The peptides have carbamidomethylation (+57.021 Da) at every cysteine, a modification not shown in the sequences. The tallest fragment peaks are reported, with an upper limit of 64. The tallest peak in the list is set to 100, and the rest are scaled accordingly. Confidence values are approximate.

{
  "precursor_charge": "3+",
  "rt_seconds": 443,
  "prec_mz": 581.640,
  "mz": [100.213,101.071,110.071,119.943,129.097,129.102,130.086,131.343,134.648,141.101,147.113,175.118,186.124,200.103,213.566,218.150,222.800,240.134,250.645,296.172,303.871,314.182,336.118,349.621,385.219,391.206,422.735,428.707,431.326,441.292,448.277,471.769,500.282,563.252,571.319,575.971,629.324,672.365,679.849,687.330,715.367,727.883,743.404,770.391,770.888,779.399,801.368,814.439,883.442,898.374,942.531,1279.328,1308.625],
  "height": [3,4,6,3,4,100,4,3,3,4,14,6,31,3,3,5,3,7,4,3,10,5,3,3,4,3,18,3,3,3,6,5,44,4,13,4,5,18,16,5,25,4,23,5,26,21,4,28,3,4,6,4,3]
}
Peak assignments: 129.10 is y1-18 | 500.28 is y6 | 186.12 is b2 | 814.44 is y10 | 770.89 is y17-17(2+) | 715.37 is y16(2+) | 743.40 is y9 | 779.40 is y17(2+) | 672.37 is y8 | 679.85 is y15(2+) | 147.11 is y1 | 571.32 is y7 | 942.53 is y11 | 314.18 is b3 | 770.39 is y17-18(2+) | 218.15 is y2 | 471.77 is y11(2+) | 629.32 is y14(2+) | 801.37 is b8 | 385.22 is b4 | 250.65 is y6(2+) | 130.09 is y1-17 | 101.07 is Q immonium | 296.17 is b3-18 | 200.10 is internal QA
Likeliest peptide: GKQATGEEKAATAPGAGAK (99%)
Elemental formula: C72H123N23O27; Intensity explained: 77%; Bond coverage: 12 of 18; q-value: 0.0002; Precursor neutral mass: 1741.898 Da; Residues the ladder does not order: G1-K2, G6-E8, P14-G17

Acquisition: Sample: Homo sapiens. Recorded for this sample: material: right atrium biopsy; clinical group: mitral valve regurgitation; fraction: 6. The digestion used trypsin. Fragmentation by HCD; spectra measured on Q Exactive.